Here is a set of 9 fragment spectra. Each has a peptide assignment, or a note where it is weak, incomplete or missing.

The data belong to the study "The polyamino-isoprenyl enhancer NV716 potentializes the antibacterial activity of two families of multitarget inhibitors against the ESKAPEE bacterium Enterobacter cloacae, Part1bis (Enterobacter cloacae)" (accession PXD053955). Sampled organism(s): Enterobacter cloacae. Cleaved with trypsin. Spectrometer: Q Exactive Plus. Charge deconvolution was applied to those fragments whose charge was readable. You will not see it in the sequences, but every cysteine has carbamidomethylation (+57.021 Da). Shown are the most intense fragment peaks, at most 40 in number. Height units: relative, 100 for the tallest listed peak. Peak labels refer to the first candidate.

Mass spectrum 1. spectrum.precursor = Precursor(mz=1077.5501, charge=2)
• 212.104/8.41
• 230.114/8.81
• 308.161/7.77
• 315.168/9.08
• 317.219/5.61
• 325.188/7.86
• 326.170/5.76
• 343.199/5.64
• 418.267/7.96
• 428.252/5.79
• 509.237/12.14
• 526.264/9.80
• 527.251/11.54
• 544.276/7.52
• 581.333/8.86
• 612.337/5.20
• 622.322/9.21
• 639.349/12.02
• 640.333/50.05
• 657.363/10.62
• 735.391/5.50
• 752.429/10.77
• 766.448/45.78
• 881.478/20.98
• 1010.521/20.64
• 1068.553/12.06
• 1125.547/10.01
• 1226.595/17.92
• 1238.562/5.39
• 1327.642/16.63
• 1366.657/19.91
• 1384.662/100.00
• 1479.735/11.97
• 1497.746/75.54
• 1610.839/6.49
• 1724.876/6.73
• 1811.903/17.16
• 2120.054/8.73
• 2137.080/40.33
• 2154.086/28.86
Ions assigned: no assignments
Best hit: none found

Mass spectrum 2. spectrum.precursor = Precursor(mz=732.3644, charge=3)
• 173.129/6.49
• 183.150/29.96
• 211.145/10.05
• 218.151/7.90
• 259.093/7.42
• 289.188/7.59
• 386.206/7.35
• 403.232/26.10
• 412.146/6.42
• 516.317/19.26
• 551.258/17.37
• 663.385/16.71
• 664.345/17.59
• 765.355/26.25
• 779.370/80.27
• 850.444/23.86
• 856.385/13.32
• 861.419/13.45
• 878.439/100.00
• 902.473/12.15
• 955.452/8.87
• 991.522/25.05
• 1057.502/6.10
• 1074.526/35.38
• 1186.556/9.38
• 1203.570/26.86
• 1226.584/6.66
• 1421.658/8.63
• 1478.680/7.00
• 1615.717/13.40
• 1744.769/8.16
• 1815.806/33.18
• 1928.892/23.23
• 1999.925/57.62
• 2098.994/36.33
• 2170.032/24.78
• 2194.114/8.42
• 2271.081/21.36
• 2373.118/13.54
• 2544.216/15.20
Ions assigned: no assignments
Best hit: not identified

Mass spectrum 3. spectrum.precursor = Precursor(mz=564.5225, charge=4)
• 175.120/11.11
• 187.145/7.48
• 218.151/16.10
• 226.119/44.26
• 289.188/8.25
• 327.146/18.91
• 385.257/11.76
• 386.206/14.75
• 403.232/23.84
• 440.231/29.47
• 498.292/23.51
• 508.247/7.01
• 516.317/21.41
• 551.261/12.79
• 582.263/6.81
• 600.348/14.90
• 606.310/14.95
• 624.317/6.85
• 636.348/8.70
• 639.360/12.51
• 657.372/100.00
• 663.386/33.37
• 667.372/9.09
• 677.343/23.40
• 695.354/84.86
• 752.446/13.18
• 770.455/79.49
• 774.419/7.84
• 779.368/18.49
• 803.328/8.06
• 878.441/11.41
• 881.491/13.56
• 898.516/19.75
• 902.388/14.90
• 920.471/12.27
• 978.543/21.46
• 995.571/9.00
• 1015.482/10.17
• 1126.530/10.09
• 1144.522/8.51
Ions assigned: no assignments
Best hit: no reliable match

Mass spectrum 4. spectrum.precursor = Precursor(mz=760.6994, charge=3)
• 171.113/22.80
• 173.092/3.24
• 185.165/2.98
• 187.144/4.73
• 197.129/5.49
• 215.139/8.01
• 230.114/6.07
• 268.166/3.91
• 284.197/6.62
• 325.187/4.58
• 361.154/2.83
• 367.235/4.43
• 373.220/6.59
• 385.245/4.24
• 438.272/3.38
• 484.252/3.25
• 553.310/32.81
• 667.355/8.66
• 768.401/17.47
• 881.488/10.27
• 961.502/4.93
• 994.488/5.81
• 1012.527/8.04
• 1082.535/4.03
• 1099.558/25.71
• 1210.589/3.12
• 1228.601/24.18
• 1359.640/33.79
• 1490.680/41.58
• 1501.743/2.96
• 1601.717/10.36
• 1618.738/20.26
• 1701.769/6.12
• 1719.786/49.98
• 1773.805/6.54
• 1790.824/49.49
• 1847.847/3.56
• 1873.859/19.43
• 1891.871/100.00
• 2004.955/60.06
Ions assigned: no assignments
Best hit: not identified

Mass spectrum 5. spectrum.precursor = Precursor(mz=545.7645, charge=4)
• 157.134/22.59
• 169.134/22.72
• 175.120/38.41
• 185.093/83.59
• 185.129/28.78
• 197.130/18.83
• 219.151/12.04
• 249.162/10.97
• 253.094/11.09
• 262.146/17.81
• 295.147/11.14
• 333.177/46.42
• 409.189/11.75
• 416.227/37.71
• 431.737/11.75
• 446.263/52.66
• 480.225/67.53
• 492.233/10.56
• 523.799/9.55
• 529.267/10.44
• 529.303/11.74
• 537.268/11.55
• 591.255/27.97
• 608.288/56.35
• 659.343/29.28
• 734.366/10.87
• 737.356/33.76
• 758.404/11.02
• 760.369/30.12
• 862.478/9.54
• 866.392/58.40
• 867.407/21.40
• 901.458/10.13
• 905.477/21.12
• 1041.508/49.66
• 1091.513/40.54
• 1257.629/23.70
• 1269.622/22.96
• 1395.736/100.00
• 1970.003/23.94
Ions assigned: no assignments
Best hit: no peptide assigned

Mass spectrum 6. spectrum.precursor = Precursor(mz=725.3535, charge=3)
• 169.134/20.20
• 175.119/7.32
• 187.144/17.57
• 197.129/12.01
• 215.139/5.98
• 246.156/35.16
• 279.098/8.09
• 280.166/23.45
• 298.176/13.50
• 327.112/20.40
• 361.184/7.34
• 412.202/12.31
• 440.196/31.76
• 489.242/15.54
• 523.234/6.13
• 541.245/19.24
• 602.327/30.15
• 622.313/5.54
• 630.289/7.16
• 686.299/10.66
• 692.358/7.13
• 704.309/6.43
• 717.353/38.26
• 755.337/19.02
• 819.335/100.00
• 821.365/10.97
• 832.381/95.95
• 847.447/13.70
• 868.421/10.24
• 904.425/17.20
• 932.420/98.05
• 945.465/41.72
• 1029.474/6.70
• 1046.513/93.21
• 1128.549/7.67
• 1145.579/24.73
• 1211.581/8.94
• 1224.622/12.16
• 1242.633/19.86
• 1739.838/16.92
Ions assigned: 175.12 y1; 246.16 y2; 361.18 y3; 489.24 y4; 602.33 y5; 717.35 y6; 832.38 y7; 945.47 y8; 1046.51 y9; 1145.58 y10; 1242.63 y11; 327.11 b2; 440.20 b3; 541.25 b4; 704.31 b5; 819.34 b6; 932.42 b7; 1029.47 b8; 1128.55 b9; 1224.62 y11-H2O; 523.23 b4-H2O; 686.30 b5-H2O; 755.34 b6-CH4SO; 868.42 b7-CH4SO; 1211.58 b10-H2O; 412.20 a3; 904.43 a7; 169.13 PV-CO internal; 187.14 IT-CO internal; 197.13 PV internal; 215.14 IT internal; 279.10 YD internal; 280.17 PVT-H2O internal; 298.18 PVT internal
Best hit: [Acetyl]-M[Oxidation]HITYDLPVTIDDIQDAR (high)
Chemical formula: C94H148N24O33S; Backbone bonds with an ion: 16 of 17; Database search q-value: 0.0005

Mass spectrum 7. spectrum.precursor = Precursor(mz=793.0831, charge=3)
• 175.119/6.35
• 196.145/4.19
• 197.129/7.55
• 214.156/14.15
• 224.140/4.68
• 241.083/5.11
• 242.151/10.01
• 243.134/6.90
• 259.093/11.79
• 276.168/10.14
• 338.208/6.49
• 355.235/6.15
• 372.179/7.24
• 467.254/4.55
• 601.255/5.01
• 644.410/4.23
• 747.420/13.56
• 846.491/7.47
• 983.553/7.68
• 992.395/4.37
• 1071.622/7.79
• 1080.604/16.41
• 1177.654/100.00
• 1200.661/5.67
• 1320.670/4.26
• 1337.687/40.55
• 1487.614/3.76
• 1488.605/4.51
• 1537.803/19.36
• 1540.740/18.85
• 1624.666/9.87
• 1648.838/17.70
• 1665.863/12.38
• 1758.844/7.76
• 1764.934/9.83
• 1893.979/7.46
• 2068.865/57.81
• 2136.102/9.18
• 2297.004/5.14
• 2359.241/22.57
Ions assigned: 175.12 y1; 747.42 y6; 846.49 y7; 983.55 y8; 1080.60 y9; 1177.65 y10; 1337.69 y11; 1537.80 y13; 1665.86 y14; 1764.93 y15; 1893.98 y16; 2136.10 y18; 242.15 b2; 355.24 b3; 1320.67 y11-NH3; 1648.84 y14-NH3; 224.14 b2-H2O; 338.21 b3-NH3; 467.25 b4-NH3; 214.16 a2; 241.08 EE-H2O internal; 243.13 LE internal; 259.09 EE internal; 372.18 LEE internal
Best hit: QLLEEVQSICPPHVTIMQVR (high)
Chemical formula: C103H173N29O31S2; Backbone bonds with an ion: 13 of 19; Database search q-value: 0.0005

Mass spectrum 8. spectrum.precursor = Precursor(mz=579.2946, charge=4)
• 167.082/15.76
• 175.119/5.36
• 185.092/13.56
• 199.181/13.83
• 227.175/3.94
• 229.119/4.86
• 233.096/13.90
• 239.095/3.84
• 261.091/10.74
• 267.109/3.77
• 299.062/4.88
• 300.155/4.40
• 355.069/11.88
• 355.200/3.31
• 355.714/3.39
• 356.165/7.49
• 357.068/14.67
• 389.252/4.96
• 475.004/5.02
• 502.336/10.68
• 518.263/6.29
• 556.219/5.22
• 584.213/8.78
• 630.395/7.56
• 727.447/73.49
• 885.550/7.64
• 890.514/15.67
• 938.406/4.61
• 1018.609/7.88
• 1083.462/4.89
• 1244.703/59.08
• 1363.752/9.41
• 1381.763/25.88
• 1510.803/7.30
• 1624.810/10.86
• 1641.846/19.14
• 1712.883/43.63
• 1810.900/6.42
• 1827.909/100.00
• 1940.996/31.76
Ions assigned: 175.12 y1; 389.25 y3; 502.34 y4; 630.40 y5; 727.45 y6; 890.51 y7; 1018.61 y8; 1244.70 y10; 1381.76 y11; 1510.80 y12; 1641.85 y13; 1712.88 y14; 1827.91 y15; 1941.00 y16; 261.09 b2; 355.71 y6-NH3++; 1363.75 y11-H2O; 1624.81 y13-NH3; 356.17 b3-H2O; 233.10 a2; 199.18 LL-CO internal; 227.18 LL internal; 229.12 LD internal; 267.11 EH internal; 300.16 LDA internal; 355.20 PEK internal; 518.26 PEKY internal
Best hit: EMLLDAMEHPEKYPQLTIR (high)
Chemical formula: C102H164N26O31S2; Backbone bonds with an ion: 15 of 18; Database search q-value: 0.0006

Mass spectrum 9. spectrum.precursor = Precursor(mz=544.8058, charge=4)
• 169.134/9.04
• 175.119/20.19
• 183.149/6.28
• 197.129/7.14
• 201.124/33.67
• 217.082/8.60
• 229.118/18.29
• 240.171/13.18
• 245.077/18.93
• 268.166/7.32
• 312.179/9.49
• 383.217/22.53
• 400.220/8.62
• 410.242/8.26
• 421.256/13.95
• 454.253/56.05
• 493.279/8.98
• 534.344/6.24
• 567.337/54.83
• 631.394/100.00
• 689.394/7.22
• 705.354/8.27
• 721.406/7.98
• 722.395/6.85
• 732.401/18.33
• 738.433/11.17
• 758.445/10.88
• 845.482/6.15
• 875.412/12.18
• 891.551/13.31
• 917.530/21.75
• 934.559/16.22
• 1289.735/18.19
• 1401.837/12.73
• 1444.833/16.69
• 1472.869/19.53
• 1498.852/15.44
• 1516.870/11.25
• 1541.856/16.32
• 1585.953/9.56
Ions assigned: no assignments
Best hit: unidentified